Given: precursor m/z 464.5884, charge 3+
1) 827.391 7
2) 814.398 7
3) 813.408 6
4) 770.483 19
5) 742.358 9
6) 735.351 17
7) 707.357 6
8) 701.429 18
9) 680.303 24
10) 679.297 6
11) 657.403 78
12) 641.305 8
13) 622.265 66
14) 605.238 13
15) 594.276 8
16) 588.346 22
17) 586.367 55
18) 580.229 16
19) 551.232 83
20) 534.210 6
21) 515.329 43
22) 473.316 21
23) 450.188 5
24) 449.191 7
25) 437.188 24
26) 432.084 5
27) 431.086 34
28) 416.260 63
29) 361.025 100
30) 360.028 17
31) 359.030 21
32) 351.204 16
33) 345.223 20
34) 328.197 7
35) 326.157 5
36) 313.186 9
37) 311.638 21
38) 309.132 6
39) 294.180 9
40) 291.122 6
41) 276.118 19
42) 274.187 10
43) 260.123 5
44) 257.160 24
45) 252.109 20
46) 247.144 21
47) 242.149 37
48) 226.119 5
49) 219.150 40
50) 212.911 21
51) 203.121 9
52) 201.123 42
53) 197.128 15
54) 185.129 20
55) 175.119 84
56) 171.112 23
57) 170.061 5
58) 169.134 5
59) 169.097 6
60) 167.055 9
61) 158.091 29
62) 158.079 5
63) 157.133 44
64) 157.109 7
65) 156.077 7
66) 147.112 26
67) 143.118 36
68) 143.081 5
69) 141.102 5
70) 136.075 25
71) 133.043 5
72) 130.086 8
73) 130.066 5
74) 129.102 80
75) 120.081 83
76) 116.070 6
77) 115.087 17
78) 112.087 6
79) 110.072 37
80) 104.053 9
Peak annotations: 175.119 y1+, 274.187 y2+, 345.223 y3+, 416.260 y4+, 515.329 y5+, 586.367 y6+, 657.403 y7+, 770.483 y8+, 252.109 b2+, 309.132 b3+, 437.188 b4+, 551.232 b5+, 276.118 b5++, 622.265 b6+, 311.638 b6++, 735.351 b7+, 157.109 y1-H2O+, 158.091 y1-NH3+, 257.160 y2-NH3+, 328.197 y3-NH3+, 291.122 b3-H2O+, 534.210 b5-NH3+, 605.238 b6-NH3+, 594.276 a6+, 707.357 a7+, 115.087 int. AA-CO, 143.081 int. AA, 143.118 int. AV-CO, 157.133 int. AL-CO, 171.112 int. AV, 185.129 int. AL, 242.149 int. AAV, 313.186 int. AAVA, 110.072 immonium H, 112.087 immonium R-NH3
First choice: HNGQNALAAVAAVR
Conf.: 0.99
Could also be: nothing close
Modified residues: none
Formula: C58H98N22O18
Theoretical neutral mass: 1390.7429 Da
Error: +0.3 ppm
Intensity explained: 55%
Bond coverage: 12 of 13
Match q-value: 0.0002
Observed mass: 1390.743 Da
Residues whose order the peaks leave open: H1-N2

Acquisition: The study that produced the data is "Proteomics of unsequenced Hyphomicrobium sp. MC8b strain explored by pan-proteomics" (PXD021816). The sample comes from Hyphomicrobium sp. MC8b. Sample conditions: strain: MC8b; material: cells; medium: mineral minimal medium; time: exponential phase; genome: PRJEB40967. The digestion used trypsin. Note that the instrument was Q Exactive HF.